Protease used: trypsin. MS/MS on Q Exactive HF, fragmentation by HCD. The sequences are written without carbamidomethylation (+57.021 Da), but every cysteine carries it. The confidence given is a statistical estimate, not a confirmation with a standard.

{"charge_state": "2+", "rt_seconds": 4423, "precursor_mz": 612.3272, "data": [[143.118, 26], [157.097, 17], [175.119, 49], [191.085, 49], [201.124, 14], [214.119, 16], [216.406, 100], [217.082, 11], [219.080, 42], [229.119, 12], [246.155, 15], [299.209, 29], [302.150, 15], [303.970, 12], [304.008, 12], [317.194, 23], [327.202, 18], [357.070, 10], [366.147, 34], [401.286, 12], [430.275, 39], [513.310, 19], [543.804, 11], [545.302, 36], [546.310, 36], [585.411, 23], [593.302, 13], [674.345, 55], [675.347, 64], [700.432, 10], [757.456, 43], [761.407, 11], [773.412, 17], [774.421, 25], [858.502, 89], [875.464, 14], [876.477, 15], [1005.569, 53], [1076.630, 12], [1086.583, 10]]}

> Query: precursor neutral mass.
Subtract 1.00728 from the m/z and multiply the result by 2: 1222.640 Da.

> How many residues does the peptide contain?
Length: 11 residues.

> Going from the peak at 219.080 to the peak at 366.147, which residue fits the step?
They sit 147.067 apart, and that matches phenylalanine (F) (residue mass 147.068).

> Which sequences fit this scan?
1) M[Oxidation]AFTGDALLIR [secure]

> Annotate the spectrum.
{"y8": 858.502, "y9": 1005.569, "y1": 175.119, "a2": 191.085, "y7": 757.456, "b2": 219.080, "b3": 366.147, "y5": 585.411, "b3-CH4SO": 302.150, "y3": 401.286, "y6": 700.432}

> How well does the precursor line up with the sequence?
+1.5 ppm, based on a calculated m/z of 612.3263.

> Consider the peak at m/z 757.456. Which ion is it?
m/z 757.456 is y7: the last 7 residues (GDALLIR), charge 1+.